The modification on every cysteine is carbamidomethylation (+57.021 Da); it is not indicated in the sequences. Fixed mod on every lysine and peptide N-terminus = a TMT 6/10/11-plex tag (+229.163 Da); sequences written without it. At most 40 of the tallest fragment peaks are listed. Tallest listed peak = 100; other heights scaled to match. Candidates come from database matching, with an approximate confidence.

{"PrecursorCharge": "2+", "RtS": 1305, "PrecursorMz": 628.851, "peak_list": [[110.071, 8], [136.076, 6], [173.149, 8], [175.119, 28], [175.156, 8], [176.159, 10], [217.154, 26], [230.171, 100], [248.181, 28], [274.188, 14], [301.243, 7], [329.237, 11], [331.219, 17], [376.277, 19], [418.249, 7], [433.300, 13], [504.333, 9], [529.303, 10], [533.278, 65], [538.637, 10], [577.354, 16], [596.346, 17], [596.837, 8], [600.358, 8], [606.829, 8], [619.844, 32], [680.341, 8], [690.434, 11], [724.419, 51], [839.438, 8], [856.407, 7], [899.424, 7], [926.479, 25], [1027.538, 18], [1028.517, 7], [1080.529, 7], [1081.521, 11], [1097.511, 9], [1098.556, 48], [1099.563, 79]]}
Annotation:
376.28,y(1)
433.30,y(2)
577.35,y(4)
724.42,y(5)
839.44,y(6)
926.48,y(7)
331.22,b(1)
418.25,b(2)
533.28,b(3)
680.34,b(4)
619.84,precursor-H2O(2+)
230.17,intact tag
First choice: TSDFGSGK (confidence 0.99)
Modified residues: only the fixed ones | Formula: C49[13C]8H91N11[15N]2O18 | Calculated mass: 1255.6814 Da | Intensity explained: 46% | Backbone bonds with an ion: 6 of 7 | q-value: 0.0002 | Order not fixed by the main ion series: G5-S6

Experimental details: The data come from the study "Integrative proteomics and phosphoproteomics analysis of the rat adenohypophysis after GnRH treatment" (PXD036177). Biological source: Rattus norvegicus. Recorded for this sample: material: adenohypophysis; multiplexed conditions: negative control and GnRH (gonadorelin) treated. Peptides were produced with trypsin as the protease. MS/MS on Q Exactive HF, fragmentation by HCD.